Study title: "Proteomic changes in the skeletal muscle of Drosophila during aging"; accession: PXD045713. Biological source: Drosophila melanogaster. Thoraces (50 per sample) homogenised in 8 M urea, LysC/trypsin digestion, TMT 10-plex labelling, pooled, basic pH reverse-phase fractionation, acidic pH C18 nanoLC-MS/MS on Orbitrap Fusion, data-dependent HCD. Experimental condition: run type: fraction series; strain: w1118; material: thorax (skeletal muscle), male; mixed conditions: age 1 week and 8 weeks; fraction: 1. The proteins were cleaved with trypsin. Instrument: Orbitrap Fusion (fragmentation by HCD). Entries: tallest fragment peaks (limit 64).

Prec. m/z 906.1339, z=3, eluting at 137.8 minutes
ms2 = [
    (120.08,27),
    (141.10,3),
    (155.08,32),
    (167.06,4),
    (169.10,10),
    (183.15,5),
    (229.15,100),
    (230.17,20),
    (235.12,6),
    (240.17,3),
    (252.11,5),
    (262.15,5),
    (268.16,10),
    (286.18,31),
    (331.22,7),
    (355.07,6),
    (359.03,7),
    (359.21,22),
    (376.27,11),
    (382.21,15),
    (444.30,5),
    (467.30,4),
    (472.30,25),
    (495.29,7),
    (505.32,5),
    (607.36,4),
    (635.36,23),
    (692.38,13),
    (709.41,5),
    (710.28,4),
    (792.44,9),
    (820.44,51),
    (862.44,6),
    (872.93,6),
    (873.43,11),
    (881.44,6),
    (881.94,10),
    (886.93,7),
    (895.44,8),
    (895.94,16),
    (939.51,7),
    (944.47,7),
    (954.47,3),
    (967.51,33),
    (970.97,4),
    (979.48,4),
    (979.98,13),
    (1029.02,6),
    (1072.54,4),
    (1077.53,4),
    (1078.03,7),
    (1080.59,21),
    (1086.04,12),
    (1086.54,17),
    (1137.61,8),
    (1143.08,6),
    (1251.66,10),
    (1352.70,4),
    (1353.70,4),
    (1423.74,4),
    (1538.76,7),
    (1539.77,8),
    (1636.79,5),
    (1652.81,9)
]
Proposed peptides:
1. (tmt)-ELYGQFLGNTADNHPAVNLFGPL | 99%
Precursor error: -2.2 ppm; Bonds covered: 19 of 22; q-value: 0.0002; Organism: Drosophila melanogaster
Matched peaks:
120.08,F immonium
141.10,int. PA-CO
155.08,int. GP
169.10,int. PA
229.15,y2
230.17,cleaved tag
235.12,int. HP
252.11,int. NH
268.16,y3-H2O
286.18,y3
331.22,a1
359.21,b1
382.21,int. PAVN
444.30,a2
472.30,b2
495.29,int. PAVNL
607.36,a3
635.36,b3
692.38,b4
792.44,a5
820.44,b5
886.93,b14-NH3²⁺
895.44,b14²⁺
895.94,b14²⁺ 13C
939.51,a6
967.51,b6
970.97,b16-NH3²⁺
979.48,b16²⁺
1029.02,b17²⁺
1077.53,b18-NH3²⁺
1078.03,b18-NH3²⁺ 13C
1080.59,b7
1086.04,b18²⁺
1086.54,b18²⁺ 13C
1137.61,b8
1251.66,b9
1352.70,b10
1353.70,b10 13C
1423.74,b11
1538.76,b12
1539.77,b12 13C
1652.81,b13